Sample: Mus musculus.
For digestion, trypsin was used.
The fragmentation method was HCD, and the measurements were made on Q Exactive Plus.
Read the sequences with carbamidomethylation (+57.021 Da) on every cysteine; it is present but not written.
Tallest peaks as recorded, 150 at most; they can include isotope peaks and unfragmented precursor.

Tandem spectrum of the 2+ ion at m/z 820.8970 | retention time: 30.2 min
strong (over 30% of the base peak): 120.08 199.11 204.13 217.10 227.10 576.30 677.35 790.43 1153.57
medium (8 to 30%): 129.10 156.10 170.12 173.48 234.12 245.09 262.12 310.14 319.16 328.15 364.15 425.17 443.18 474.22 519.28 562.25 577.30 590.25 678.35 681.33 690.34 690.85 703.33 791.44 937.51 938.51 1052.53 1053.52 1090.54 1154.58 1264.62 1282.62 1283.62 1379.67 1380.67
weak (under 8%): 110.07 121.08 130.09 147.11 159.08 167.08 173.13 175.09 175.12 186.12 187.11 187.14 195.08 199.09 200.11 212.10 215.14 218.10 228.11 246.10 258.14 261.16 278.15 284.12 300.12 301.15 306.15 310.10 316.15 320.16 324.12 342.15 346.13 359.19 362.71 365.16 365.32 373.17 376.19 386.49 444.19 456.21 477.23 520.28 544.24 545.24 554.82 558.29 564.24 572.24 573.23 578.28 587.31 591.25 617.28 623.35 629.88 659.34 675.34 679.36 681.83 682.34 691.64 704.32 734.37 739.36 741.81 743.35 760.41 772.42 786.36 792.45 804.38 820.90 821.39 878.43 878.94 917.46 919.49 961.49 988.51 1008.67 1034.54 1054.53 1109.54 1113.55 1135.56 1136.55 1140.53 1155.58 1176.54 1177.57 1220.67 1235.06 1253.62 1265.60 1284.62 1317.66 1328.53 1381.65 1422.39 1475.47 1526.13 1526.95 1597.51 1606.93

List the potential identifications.
FNPETDFLTGK[+72.0211]DGK [0.90]

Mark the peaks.
  120.08 F immonium
  121.08 F immonium iso1
  129.10 y(1)-H2O+
  130.09 y(1)-NH3+
  147.11 y(1)+
  159.08 int TG
  186.12 y(2)-H2O+
  187.11 y(2)-NH3+
  187.14 int LT-CO
  199.11 int PE-CO
  200.11 int PE-CO iso1
  204.13 y(2)+
  212.10 int NP
  215.14 int LT
  227.10 int PE
  228.11 int PE iso1
  234.12 a(2)+
  245.09 b(2)-NH3+
  246.10 b(2)-NH3+ iso1
  258.14 int GK[+72.0211]
  261.16 int FL
  262.12 b(2)+
  301.15 y(3)-H2O+
  310.14 int PET-H2O
  316.15 int K[+72.0211]D
  319.16 y(3)+
  320.16 y(3)+ iso1
  328.15 int PET
  342.15 b(3)-NH3+
  359.19 int TGK[+72.0211]
  364.15 int TDF
  365.16 int TDF iso1
  373.17 int GK[+72.0211]D
  376.19 int DFL
  443.18 int PETD
  444.19 int PETD iso1
  474.22 int TGK[+72.0211]D
  477.23 int TDFL
  519.28 y(4)+
  520.28 y(4)+ iso1
  558.29 y(5)-H2O+
  572.24 b(5)-NH3+
  576.30 y(5)+
  577.30 y(5)+ iso1
  590.25 int PETDF
  591.25 int PETDF iso1
  659.34 y(6)-H2O+
  677.35 y(6)+
  678.35 y(6)+ iso1
  679.36 y(6)+ iso2
  681.33 y(12)-H2O++
  681.83 y(12)-H2O++ iso1
  682.34 y(12)-H2O++ iso2
  690.34 y(12)++
  690.85 y(12)++ iso1
  703.33 int PETDFL
  772.42 y(7)-H2O+
  790.43 y(7)+
  791.44 y(7)+ iso1
  919.49 y(8)-H2O+
  937.51 y(8)+
  938.51 y(8)+ iso1
  1052.53 y(9)+
  1053.52 y(9)+ iso1
  1054.53 y(9)+ iso2
  1135.56 y(10)-H2O+
  1136.55 y(10)-NH3+
  1153.57 y(10)+
  1154.58 y(10)+ iso1
  1155.58 y(10)+ iso2
  1264.62 y(11)-H2O+
  1265.60 y(11)-NH3+
  1282.62 y(11)+
  1283.62 y(11)+ iso1
  1284.62 y(11)+ iso2
  1379.67 y(12)+
  1380.67 y(12)+ iso1

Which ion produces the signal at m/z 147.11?
The peak at m/z 147.11 is y(1)+: the last residue (K), charge 1+.

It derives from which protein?
Aconitate hydratase, mitochondrial (Aco2, Q99KI0), residues 507 to 520.